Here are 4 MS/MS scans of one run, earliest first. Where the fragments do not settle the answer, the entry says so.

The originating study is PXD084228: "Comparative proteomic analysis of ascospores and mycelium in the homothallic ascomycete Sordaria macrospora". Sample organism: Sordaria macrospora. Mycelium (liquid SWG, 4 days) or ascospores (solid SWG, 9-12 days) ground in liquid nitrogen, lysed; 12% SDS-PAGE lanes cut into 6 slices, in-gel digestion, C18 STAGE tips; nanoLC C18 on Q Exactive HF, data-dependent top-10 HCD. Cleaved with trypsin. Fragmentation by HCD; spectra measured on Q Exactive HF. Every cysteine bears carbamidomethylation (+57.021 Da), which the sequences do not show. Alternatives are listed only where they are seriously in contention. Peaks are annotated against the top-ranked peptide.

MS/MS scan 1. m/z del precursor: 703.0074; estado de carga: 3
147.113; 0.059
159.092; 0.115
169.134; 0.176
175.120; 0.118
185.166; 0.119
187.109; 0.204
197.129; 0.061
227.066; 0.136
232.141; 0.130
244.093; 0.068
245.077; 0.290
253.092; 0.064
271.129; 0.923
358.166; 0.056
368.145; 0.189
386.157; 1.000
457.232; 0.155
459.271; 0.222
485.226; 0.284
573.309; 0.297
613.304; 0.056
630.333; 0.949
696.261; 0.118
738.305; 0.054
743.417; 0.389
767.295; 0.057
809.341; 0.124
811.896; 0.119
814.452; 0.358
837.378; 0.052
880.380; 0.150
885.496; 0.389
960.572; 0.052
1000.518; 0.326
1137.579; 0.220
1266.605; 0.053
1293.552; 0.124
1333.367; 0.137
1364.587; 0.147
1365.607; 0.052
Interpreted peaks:
y1 +R 175.120
y2 +G 232.141
y5 +GGL 459.271
y6 +N 573.309
y7 +G 630.333
y8 +L 743.417
y9 +A 814.452
y10 +A 885.496
y11 +D 1000.518
y12 +H 1137.579
y13 +E 1266.605
y16²⁺ +IDQ 811.896
b2 +(+27.99)-IE 271.129
b3 +D 386.157
b4 +V 485.226
b11 1293.552
b12 +A 1364.587
y7-NH3 613.304
b3-H2O 368.145
a3 358.166
a4 457.232
int. ED-H2O 227.066
int. DQ 244.093
int. ED 245.077
int. HD 253.092
Likeliest peptide: (+27.99)-IEDVIDQEHDAALGNGGLGR
Est. probability: 80%
Other candidates: -
Precursor neutral mass: 2106.000 Da

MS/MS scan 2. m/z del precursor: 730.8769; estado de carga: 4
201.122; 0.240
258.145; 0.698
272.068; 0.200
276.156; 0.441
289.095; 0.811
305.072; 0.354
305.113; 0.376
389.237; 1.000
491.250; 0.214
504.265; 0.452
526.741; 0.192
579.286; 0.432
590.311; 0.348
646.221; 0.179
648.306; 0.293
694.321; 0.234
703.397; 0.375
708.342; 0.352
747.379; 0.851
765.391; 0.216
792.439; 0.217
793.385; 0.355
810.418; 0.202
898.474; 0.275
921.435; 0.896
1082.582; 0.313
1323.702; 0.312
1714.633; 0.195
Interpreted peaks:
y2 +EK 276.156
y3 +L 389.237
y4 +D 504.265
y14²⁺ 792.439
b6 694.321
b7 +V 793.385
b8 +Q 921.435
y2-H2O 258.145
a7 765.391
Likeliest peptide: (+27.99)-VDVHQSVQCQQLALALRDEVVDLEK
Est. probability: 25%
Other candidates: VDVHQS(+27.99)VQCQQLALALRDEVVDLEK 10%
The doubt is over which residue is modified.
Precursor neutral mass: 2919.478 Da

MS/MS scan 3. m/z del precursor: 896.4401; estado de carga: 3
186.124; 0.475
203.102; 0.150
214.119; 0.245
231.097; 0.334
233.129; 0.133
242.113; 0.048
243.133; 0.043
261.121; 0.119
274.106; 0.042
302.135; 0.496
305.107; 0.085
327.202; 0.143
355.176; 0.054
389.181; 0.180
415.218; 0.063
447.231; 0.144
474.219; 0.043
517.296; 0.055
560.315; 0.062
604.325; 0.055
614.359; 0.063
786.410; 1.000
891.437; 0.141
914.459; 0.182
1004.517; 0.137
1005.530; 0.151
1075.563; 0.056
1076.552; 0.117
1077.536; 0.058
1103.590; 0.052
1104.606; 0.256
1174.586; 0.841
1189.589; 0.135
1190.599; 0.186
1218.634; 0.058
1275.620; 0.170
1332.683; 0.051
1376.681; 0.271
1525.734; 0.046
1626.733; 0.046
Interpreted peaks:
y4 447.231
y5 +I 560.315
y7 +PE 786.410
y9 +YQ 1077.536
y10 +P 1174.586
y13 +SYT 1525.734
b2 +NV 214.119
b3 +L 327.202
a2 186.124
int. PY-CO 233.129
int. LE 243.133
int. PY 261.121
int. PAW 355.176
int. PYQ 389.181
Likeliest peptide: NVLESPAWYTSYTPYQPEISQGR as its M+1 isotope
Est. probability: 90%
Other candidates: -
Precursor neutral mass: 2686.298 Da (M+1 peak)

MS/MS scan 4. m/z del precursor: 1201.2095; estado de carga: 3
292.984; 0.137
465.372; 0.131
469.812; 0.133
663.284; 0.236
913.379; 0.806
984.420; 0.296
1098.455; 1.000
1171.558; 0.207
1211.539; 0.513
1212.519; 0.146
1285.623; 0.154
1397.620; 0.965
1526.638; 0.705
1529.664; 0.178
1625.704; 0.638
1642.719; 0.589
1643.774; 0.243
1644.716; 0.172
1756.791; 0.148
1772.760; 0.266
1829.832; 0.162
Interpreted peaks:
y5 663.284
y7 +SY 913.379
y8 +A 984.420
y9 +N 1098.455
y10 +L 1211.539
y12 +GE 1397.620
y13 +E 1526.638
y14 +V 1625.704
y15 +F 1772.760
b11 1171.558
b12 +N 1285.623
b16 1642.719
Likeliest peptide: DFQTVHSGSLVNGDNAWFVEGELNASYNCVDR as its M+1 isotope
Est. probability: 80%
Other candidates: DFQTVHSGSLVN(+0.98)GDNAWFVEGELNASYNCVDR 5%
The 1 Da shift has two readings: isotope or deamidation.
Precursor neutral mass: 3600.607 Da (M+1 peak)